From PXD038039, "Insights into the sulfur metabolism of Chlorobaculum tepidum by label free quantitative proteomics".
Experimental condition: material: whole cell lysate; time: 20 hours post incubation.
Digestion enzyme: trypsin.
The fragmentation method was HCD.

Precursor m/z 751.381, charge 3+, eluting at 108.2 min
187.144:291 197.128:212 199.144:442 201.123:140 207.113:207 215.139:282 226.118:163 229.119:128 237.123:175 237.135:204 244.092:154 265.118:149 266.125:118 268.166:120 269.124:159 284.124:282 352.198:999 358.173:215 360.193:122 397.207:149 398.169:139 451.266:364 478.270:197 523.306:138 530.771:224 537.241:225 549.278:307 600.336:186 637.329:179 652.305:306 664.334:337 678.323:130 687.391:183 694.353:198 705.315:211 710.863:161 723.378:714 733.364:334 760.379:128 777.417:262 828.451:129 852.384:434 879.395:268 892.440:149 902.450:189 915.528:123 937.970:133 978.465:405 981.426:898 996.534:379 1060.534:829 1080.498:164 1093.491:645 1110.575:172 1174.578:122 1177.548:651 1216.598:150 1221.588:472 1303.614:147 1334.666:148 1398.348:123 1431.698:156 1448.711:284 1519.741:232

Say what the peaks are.
a2 at 187.144, b2-H2O at 197.128, b2 at 215.139, b3-H2O at 360.193, y4 at 549.278, y13^2 at 760.379, y7 at 879.395, b17-NH3^2 at 892.440, y16^2 at 902.450, y17^2 at 937.970, y8 at 978.465, y9 at 1093.491, y10 at 1221.588, y11 at 1334.666, y12 at 1448.711, y13 at 1519.741

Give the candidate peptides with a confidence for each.
* LTYAGNLANLKDVESNPNYR, probability 0.99
Probable co-eluting peptide: VVENPADIGEAM[+15.9949]LK/2 at m/z 751.38, with b2 at 199.144, y4 at 478.270, y6 at 664.334, y7 at 777.417, y10 at 1060.534, y11 at 1174.578, y12 at 1303.614